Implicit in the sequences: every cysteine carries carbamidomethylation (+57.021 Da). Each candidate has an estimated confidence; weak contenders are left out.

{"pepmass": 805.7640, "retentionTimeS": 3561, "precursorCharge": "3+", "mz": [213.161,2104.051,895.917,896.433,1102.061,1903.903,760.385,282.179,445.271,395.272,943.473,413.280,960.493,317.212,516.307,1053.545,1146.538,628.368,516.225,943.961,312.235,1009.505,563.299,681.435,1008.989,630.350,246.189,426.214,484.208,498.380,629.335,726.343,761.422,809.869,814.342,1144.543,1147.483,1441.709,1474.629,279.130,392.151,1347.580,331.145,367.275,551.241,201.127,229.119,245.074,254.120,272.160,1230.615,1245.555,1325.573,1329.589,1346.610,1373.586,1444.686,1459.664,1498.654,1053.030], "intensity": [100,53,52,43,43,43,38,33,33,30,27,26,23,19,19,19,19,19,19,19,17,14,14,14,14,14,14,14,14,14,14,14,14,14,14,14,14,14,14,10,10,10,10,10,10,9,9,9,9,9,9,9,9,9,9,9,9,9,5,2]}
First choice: VLVSLLTAGRDESNTVDEAQAVK
Match probability: 90%
Mods: none
Formula: C102H175N29O38
Mass error: +2.0 ppm
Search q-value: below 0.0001
Precursor neutral mass: 2414.270 Da
Order not shown by the fragments: V1-L2, T7-A8, G9-N14, T15-V16, D17-E18, A21-K23
What each peak is:
213.161 b2
245.074 internal-DE
317.212 y3
445.271 y4
516.307 y5
760.385 y7
809.869 y15(2+)
895.917 y17(2+)
943.473 y9-NH3
943.961 y18-NH3(2+)
960.493 y9
1008.989 y19(2+)
1102.061 y21(2+)
1144.543 y11-NH3
1903.903 y18
2104.051 y20

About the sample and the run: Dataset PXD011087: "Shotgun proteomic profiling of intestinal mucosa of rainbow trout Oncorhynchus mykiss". Sample: Oncorhynchus mykiss. The sample: material: posterior intestinal mucosa; treatment: mock exposure (sterile tryptic soya broth); time: 3 days post exposure; extract: FASP tryptic digest. The proteins had been digested by trypsin. Acquired on TripleTOF 5600.